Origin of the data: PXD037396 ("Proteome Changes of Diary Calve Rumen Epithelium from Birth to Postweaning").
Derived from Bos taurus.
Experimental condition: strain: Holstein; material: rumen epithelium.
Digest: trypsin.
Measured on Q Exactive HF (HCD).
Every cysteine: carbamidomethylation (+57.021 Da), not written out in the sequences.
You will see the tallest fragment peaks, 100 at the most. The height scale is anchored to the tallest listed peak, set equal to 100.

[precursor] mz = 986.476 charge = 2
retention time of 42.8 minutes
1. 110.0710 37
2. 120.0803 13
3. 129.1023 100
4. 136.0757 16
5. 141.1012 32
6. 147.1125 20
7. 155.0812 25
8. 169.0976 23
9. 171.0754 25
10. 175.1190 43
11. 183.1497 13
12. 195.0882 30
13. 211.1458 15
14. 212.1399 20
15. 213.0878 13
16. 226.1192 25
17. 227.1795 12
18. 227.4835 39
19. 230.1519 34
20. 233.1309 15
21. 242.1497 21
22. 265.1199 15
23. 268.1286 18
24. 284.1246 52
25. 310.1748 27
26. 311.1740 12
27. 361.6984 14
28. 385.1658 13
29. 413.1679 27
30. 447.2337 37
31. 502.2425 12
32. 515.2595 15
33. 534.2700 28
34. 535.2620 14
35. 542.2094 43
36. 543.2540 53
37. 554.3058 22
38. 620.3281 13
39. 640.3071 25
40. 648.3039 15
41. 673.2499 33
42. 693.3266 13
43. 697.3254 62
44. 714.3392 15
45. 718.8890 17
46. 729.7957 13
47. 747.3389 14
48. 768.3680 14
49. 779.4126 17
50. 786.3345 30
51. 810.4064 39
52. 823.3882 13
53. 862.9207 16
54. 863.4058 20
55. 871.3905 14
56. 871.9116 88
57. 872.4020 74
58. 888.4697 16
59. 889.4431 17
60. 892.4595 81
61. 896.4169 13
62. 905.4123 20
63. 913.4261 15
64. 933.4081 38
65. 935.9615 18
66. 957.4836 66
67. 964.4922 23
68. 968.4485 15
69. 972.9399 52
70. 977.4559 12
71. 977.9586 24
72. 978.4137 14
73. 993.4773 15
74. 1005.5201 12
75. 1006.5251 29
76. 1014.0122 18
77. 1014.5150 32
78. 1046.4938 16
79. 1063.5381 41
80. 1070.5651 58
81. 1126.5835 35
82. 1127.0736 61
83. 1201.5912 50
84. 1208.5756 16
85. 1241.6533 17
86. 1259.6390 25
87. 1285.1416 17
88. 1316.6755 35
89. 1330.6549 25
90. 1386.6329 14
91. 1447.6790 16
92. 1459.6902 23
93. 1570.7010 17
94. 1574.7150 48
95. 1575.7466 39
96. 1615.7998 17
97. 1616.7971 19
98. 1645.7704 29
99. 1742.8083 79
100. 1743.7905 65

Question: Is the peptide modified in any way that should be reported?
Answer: Modifications to report: none.

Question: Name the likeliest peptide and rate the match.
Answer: TKPADEEMLFIYSHYK
Estimated confidence: near certain, 99%

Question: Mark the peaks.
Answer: imm. H 110.0710, imm. F 120.0803, y1-H2O 129.1023, imm. Y 136.0757, y1 147.1125, b2-H2O 212.1399, b2 230.1519, internal PAD 284.1246, y2 310.1748, internal PADE 413.1679, y3 447.2337, y4 534.2700, internal PADEE 542.2094, internal PADEEM 673.2499, y5 697.3254, y6 810.4064, y13²⁺ 823.3882, y14-NH3²⁺ 863.4058, y14²⁺ 871.9116, b15²⁺ 913.4261, y15²⁺ 935.9615, y7 957.4836, precursor-H2O²⁺ 977.4559, precursor-NH3²⁺ 977.9586, y8 1070.5651, y9 1201.5912, y10 1330.6549, y11 1459.6902, y12 1574.7150, y13 1645.7704, y14 1742.8083

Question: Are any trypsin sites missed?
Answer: Zero missed sites.